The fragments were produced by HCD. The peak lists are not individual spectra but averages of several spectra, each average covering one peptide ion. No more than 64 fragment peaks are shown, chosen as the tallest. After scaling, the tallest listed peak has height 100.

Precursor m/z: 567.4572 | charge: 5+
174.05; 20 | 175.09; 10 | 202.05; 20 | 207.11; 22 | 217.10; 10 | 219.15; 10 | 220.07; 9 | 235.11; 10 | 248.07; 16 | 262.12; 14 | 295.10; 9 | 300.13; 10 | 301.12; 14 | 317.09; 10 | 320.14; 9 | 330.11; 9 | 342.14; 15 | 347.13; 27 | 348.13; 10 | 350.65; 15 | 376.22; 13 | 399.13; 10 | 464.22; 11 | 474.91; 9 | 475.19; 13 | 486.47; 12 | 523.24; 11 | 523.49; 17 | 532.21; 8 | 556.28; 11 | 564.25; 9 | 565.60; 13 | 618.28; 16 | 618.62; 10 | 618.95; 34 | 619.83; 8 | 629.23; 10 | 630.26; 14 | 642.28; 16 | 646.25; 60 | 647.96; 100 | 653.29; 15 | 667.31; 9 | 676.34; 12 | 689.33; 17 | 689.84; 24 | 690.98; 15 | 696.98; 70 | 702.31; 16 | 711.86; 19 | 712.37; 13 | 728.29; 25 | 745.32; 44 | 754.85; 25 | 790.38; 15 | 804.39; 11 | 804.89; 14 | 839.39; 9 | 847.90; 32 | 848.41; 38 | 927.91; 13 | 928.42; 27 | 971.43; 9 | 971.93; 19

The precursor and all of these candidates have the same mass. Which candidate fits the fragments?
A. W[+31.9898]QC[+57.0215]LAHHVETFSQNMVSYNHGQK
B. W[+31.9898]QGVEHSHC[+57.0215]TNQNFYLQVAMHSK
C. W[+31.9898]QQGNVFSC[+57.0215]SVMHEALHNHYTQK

C fits best. Matched b and y ions: 2 for A, 2 for B and 20 for C.

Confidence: secure
Fragment annotation:
internal FS-CO 207.11
internal FS-H2O 217.10
internal SC[+57.0215]-CO 220.07
internal FS 235.11
internal SC[+57.0215] 248.07
internal QGN 300.13
b2-NH3+ 330.11
b2+ 347.13
b2+ isotope 348.13
y3+ 376.22
y7++ 464.22
b3+ 475.19
b4+ 532.21
y9++ 556.28
y14+++ 565.60
y15+++ 618.95
b5-NH3+ 629.23
b5+ 646.25
y16+++ 647.96
y5+ 676.34
y11++ 689.33
y11++ isotope 689.84
y17+++ 696.98
b6-NH3+ 728.29
b6+ 745.32
y12++ 754.85
y6+ 790.38
y13++ 804.39
y13++ isotope 804.89
y14-NH3++ 839.39
y14++ 847.90
y14++ isotope 848.41
y15++ 927.91
y15++ isotope 928.42
y16++ 971.43
y16++ isotope 971.93